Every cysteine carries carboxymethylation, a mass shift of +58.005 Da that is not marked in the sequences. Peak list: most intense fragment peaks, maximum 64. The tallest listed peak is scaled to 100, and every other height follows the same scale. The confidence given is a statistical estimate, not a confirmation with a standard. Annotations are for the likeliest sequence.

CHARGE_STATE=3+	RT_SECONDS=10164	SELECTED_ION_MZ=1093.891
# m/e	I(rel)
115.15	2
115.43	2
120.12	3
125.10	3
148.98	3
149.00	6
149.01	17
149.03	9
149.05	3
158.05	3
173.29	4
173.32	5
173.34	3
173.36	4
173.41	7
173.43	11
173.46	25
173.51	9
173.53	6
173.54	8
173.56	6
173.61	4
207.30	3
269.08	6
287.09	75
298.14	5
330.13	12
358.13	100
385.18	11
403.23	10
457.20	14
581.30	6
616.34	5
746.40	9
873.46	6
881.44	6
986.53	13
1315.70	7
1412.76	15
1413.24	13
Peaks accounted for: 173.61 y3++ +AQK; 403.23 y4 +G; 616.34 y6 +NV; 986.53 y9 +IQE; 1315.70 y12 +ETV; 158.05 b1 +[Formyl]-E; 287.09 b2 +E; 358.13 b3 +A; 457.20 b4 +V; 269.08 b2-H2O; 330.13 a3; 385.18 int. PEAS; 581.30 int. PEASPV
Ranking: {"[Formyl]-EEAVPEASPVTQAGASVITVETVIQENVGAQK": "about even"}
Observed mass: 3278.651 Da

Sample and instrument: The sample under study is from Homo sapiens. BioID proximity labelling in immortalized human podocytes with BirA-tagged RhoA, Rac1 and Cdc42 baits. Baits cover wild-type, nucleotide-free and constitutively active forms to map interactors of each nucleotide state. The sample: material: immortalized podocytes, streptavidin pulldown; treatment: BioID bait Cdc42; genotype: wild type. Proteins were proteolysed with trypsin. The mass spectrometer was Orbitrap Fusion.